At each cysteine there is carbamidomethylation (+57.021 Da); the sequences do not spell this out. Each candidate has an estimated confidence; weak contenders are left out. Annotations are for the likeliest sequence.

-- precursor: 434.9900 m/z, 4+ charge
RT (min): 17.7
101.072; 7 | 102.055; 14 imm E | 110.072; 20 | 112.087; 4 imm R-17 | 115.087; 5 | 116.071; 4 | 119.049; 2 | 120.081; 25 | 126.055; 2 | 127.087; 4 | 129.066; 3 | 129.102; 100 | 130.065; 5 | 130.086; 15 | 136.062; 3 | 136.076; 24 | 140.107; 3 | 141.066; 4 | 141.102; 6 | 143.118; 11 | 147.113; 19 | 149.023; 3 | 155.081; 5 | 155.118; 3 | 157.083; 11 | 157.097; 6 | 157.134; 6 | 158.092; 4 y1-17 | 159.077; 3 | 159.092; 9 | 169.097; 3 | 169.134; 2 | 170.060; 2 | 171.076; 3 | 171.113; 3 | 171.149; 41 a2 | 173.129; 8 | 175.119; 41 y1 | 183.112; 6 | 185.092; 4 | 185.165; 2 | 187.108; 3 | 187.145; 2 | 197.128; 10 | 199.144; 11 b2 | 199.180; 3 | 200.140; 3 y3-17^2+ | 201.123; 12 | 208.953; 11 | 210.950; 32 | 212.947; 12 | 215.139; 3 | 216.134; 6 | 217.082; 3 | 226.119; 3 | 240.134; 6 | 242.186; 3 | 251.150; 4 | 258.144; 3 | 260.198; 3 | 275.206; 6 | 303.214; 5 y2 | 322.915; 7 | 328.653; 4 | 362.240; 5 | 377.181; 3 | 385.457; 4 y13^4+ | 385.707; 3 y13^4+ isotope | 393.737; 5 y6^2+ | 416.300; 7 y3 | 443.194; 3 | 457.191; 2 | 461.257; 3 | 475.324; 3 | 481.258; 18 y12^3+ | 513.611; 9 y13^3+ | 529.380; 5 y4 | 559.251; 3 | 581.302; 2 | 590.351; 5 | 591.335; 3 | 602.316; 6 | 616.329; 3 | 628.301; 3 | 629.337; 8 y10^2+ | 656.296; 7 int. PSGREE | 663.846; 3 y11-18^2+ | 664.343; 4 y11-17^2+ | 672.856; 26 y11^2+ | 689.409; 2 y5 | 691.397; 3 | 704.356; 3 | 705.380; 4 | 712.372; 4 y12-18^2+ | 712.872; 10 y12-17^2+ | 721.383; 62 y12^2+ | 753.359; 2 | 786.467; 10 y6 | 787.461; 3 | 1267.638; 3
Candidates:
* VVPPSGREEPCLLKR | highly likely, 90%
Mods: only the fixed ones | Monoisotopic mass: 1735.9403 Da | Precursor mass error: -5.4 ppm | From protein: Filamin-A (FLNA, P21333) | Residues: 1987-2001 | Precursor neutral mass: 1735.931 Da | Residues the ladder does not order: G6-E9

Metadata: Sample species: Homo sapiens. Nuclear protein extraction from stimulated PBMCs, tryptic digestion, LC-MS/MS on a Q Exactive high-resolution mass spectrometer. Recorded for this sample: material: peripheral blood mononuclear cells; treatment: inflammatory stimulation; extract: nuclear proteins; method: Q Exactive LC-MS/MS. The fragments were produced by HCD.